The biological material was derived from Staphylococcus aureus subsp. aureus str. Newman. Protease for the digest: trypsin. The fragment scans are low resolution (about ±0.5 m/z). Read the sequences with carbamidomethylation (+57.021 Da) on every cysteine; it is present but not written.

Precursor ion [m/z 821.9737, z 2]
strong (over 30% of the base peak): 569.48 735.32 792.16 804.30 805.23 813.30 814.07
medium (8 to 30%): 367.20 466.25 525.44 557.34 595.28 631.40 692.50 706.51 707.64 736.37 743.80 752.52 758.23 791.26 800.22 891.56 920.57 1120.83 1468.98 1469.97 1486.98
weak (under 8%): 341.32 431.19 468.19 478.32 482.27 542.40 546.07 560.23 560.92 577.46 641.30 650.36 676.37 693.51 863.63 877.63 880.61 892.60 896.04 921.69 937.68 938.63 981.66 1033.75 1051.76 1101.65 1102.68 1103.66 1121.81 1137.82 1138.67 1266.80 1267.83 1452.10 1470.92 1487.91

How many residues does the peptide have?
Residue count: 14.

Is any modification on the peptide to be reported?
No, nothing to report.

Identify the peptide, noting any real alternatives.
#1 KTFESIGKPLPNRR (firm, 99%)

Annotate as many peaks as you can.
542.40 [y4] | 752.52 [y6] | 880.61 [y7] | 937.68 [y8] | 1137.82 [y10] | 569.48 [y10++] | 1266.80 [y11] | 707.64 [y12++] | 758.23 [y13++] | 706.51 [b6] | 891.56 [b8] | 1101.65 [b10] | 1468.98 [b13] | 735.32 [b13++] | 525.44 [y4-NH3] | 920.57 [y8-NH3] | 1033.75 [y9-NH3] | 1120.83 [y10-NH3] | 478.32 [a4] | 813.30 [p-H2O++] | 892.60 [b8 M+1] | 921.69 [y8-NH3 M+1] | 938.63 [y8 M+1] | 1102.68 [b10 M+1] | 1121.81 [y10-NH3 M+1] | 1138.67 [y10 M+1] | 1469.97 [b13 M+1]

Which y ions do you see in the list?
y4, y6, y7, y8, y10, y11, y12 and y13.

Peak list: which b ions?
b6, b8, b10 and b13.

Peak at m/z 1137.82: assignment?
m/z 1137.82 corresponds to y10, i.e. the last 10 residues (SIGKPLPNRR), charge 1+.